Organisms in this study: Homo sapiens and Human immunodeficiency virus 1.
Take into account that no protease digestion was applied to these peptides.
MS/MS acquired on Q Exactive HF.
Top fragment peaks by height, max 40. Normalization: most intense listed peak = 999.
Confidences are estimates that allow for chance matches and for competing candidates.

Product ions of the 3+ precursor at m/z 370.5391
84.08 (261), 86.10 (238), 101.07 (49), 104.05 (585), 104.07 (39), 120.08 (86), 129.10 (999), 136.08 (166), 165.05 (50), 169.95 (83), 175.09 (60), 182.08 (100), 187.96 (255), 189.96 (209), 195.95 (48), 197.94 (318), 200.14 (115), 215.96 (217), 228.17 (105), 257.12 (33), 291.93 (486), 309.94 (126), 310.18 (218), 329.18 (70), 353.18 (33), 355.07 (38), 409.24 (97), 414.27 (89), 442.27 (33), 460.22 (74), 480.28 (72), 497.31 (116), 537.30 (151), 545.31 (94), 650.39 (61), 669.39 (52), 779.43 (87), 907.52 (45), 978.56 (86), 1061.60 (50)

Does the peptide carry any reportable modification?
No reportable modification.

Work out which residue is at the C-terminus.
Tyrosine, i.e. Y.

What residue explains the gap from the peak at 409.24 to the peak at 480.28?
The gap equals 71.04 and corresponds to alanine (A), which has a residue mass of 71.04.

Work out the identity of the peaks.
84.08 imm. K-NH3, 86.10 imm. L/I, 104.05 imm. M, 136.08 imm. Y, 175.09 a2, 182.08 y1, 310.18 y2, 329.18 internal AKE, 409.24 y3, 442.27 internal AKEI, 460.22 b4, 480.28 y4, 537.30 y5, 650.39 y6, 779.43 y7, 907.52 y8, 978.56 y9

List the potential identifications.
#1 MAKEIGAVKY (prob. 0.99)

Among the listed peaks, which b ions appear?
b4.

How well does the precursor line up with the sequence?
m/z (calc) = 370.5390; error = +0.4 ppm.

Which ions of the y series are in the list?
y1, y2, y3, y4, y5, y6, y7, y8 and y9.

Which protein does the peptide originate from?
Ras-related C3 botulinum toxin substrate 1 (RAC1, P63000, Homo sapiens), residues 145 to 154.